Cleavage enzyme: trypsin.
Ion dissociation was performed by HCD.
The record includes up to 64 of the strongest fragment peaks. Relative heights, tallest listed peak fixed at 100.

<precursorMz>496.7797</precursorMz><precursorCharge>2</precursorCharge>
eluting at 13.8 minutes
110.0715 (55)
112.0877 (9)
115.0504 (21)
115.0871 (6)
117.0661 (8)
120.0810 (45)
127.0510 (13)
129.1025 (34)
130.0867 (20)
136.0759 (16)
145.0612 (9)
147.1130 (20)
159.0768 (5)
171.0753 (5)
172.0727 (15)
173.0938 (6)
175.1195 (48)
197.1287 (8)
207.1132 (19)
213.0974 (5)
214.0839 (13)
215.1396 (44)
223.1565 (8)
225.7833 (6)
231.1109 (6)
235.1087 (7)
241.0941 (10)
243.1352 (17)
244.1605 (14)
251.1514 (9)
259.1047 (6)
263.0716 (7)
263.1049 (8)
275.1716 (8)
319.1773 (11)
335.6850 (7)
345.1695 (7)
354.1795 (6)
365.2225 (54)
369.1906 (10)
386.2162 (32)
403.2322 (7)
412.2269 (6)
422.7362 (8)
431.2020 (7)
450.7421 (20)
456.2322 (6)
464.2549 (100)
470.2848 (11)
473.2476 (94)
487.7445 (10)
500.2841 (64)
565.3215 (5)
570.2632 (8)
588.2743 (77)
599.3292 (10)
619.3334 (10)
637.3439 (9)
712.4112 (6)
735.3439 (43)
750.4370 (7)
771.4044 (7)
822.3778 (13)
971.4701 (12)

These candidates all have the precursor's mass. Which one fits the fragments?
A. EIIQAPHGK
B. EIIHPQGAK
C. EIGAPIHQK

It's B: EIIHPQGAK.

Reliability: firm, 99%
Interpreted peaks: y5 (500.2841), imm. H (110.0715), a2 (215.1396), y1-H2O (129.1025), y1 (147.1130), y1-NH3 (130.0867), b2 (243.1352), y6^2 (319.1773), y6 (637.3439), y3 (275.1716), y7 (750.4370), y4 (403.2322), int(PQGA) (354.1795)